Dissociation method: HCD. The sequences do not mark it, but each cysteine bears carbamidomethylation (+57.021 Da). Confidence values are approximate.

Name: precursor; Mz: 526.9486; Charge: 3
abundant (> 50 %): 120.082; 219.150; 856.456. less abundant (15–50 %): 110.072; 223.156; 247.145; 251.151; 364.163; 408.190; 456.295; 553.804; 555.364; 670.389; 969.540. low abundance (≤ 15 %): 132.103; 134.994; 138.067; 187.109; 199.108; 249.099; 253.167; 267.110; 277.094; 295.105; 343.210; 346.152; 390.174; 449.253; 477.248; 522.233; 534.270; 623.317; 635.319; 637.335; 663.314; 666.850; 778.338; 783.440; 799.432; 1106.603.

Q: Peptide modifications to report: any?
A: Modifications to report: none.

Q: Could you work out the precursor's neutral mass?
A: 1577.824 Da, where the mass equals 3 times (m/z − 1.00728).

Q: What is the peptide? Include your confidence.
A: VFPEHIGEDVLRPA [99%]

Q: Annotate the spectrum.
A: 187.11 y2, 343.21 y3, 456.30 y4, 555.36 y5, 670.39 y6, 799.43 y7, 856.46 y8, 969.54 y9, 1106.60 y10, 553.80 y10++, 666.85 y12++, 247.15 b2, 219.15 a2, 223.16 internal HI-CO, 249.10 internal EH-H2O, 251.15 internal HI, 267.11 internal EH, 346.15 internal PEH-H2O, 364.16 internal PEH, 477.25 internal PEHI, 534.27 internal PEHIG, 663.31 internal PEHIGE, 110.07 immonium H, 120.08 immonium F

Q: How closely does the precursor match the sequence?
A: The calculated m/z equals 526.9473; accordingly, the error equals +2.4 ppm.

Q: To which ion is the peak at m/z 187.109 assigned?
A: What appears at m/z 187.109 is y2, namely the last 2 residues (PA), charge 1+.